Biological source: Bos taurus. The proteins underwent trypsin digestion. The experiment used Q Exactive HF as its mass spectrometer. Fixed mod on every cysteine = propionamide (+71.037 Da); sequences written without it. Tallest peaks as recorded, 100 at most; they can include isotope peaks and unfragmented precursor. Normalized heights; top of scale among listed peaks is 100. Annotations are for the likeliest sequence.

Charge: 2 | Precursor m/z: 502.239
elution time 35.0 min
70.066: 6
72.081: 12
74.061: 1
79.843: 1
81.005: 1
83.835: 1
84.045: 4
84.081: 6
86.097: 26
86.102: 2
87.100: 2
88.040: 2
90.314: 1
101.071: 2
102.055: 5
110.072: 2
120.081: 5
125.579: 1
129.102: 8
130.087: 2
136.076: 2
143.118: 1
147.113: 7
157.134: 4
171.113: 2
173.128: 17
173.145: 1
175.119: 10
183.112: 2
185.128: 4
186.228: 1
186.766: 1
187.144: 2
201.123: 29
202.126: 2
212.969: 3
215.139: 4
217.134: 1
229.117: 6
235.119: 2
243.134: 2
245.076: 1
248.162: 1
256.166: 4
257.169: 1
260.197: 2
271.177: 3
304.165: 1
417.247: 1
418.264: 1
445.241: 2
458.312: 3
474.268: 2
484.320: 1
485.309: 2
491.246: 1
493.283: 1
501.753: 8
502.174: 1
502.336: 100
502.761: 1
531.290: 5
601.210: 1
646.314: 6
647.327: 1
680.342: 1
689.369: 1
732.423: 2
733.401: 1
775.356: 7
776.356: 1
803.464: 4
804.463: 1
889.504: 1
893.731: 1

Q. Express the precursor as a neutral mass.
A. M = (m/z − 1.00728) × 2 = 1002.463 Da.

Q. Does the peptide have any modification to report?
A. Nope.

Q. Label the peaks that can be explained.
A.
  175.12 y1
  304.17 y2
  417.25 y3
  474.27 y4
  531.29 y5
  646.31 y6
  775.36 y7
  229.12 b2
  88.04 a1
  201.12 a2
  84.05 imm(E-H2O)
  86.10 imm(L/I)
  102.06 imm(E)
  87.10 imm(L/I) 13C
  202.13 a2 13C
  776.36 y7 13C

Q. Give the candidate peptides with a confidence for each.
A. DLEDGGLER (secure)